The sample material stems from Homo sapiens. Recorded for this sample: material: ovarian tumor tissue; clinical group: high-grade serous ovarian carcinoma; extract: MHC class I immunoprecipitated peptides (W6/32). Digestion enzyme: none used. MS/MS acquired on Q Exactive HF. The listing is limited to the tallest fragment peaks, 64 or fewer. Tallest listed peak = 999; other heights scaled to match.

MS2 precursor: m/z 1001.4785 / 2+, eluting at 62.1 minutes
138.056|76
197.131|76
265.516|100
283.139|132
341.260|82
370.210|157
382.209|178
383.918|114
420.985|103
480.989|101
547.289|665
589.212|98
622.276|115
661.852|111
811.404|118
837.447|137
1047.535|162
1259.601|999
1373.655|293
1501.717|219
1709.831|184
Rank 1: LQQMQNPDTLSAMSNPRA, probability 90%
Modified residues: none
Molecular formula: C81H136N26O29S2
Error: +0.8 ppm
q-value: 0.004
Observed mass: 2000.942 Da
What each peak is: 370.210 is b3, 1047.535 is y10, 1259.601 is y12, 1373.655 is y13, 1501.717 is y14